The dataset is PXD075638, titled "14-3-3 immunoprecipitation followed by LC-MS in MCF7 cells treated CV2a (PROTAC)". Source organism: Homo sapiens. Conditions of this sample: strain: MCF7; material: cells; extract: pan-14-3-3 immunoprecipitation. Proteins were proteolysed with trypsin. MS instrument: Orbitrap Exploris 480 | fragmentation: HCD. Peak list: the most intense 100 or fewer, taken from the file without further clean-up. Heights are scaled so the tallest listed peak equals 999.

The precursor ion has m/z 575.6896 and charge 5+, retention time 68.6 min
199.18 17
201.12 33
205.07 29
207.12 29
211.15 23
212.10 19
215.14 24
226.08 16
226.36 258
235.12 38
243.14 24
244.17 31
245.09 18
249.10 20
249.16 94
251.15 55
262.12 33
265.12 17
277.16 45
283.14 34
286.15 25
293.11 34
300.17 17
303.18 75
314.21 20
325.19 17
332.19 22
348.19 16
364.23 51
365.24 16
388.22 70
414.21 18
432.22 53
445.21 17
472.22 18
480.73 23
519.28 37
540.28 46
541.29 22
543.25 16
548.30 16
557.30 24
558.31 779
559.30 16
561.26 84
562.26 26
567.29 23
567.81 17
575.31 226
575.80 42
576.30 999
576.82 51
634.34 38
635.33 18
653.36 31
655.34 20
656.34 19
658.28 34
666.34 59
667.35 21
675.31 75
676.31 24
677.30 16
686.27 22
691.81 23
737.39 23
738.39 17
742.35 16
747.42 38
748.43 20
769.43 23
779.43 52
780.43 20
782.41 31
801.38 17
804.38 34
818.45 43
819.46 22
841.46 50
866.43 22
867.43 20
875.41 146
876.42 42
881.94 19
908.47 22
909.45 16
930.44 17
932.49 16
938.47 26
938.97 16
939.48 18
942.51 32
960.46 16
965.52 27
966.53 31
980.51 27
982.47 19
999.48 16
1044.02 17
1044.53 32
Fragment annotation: 303.18: y(2) +QR | 432.22: y(3) +E | 561.26: y(4) +E | 675.31: y(5) +N | 999.48: y(8) +PNL | 262.12: b(2) +FN | 445.21: b(7)^2+ | 960.46: b(8) +A | 480.73: b(8)^2+ | 881.94: b(14)^2+ | 938.47: b(15)^2+ +L | 1044.02: b(17)^2+ +PN | 286.15: y(2)-NH3 | 414.21: y(3)-H2O | 543.25: y(4)-H2O | 658.28: y(5)-NH3 | 982.47: y(8)-NH3 | 245.09: b(2)-NH3 | 472.22: b(8)-NH3^2+ | 691.81: b(11)-NH3^2+ | 562.26: y(4) M+1 | 676.31: y(5) M+1 | 938.97: b(15)^2+ M+1 | 939.48: b(15)^2+ M+2 | 1044.53: b(17)^2+ M+1
Proposed sequence: FNKEQQNAFYEILHLPNLNEEQR
Estimated probability: 0.99
Formula: C128H192N36O40; Calculated mass: 2873.4097 Da; Precursor error: +0.7 ppm; Intensity explained: 14%; Organism: Staphylococcus aureus; Measured neutral mass: 2873.412 Da; Order not shown by the fragments: F1-N2, K3-N7, F9-H14, P16-N17, Q22-R23